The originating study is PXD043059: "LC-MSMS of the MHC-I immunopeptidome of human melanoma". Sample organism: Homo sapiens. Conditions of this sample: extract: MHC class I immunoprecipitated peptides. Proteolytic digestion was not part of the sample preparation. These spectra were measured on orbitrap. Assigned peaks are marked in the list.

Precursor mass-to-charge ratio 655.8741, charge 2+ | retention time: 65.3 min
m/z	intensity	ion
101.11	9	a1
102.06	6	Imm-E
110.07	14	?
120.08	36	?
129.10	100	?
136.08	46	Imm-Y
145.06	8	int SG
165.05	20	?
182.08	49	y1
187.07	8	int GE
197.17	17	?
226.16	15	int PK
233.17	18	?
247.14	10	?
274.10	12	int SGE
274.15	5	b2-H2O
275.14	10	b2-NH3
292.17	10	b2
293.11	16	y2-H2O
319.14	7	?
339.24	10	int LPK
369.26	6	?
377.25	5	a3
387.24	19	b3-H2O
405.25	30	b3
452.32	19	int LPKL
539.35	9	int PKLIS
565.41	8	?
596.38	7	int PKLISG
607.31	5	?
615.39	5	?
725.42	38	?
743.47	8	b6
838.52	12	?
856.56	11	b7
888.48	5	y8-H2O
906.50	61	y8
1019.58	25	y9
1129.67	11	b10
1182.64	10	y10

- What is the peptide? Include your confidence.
  KYLPKLISGEY
How sure: 0.99

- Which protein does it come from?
  Isovaleryl-CoA dehydrogenase, mitochondrial (IVD, P26440), residues 151 to 161.